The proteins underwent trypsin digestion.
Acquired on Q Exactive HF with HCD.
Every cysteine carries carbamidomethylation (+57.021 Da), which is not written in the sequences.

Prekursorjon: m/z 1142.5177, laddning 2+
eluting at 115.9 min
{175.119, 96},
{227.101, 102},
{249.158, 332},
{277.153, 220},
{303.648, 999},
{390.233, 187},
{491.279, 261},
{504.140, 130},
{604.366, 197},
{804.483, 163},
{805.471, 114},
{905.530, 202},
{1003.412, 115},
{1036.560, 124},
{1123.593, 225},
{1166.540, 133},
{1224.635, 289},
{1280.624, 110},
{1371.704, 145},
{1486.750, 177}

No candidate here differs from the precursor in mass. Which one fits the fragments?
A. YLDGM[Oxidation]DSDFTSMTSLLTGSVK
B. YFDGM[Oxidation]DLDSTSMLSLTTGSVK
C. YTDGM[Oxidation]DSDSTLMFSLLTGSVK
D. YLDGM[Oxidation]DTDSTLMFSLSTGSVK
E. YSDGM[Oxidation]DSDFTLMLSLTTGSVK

(A)
Tally of matched b and y ions: 11 for A, 6 for B, 4 for C, 3 for D and 4 for E.

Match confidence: 0.99
Fragment matches: 390.23 -> y4+, 491.28 -> y5+, 604.37 -> y6+, 804.48 -> y8+, 905.53 -> y9+, 1036.56 -> y10+, 1123.59 -> y11+, 1224.64 -> y12+, 1371.70 -> y13+, 1486.75 -> y14+, 277.15 -> b2+, 249.16 -> a2+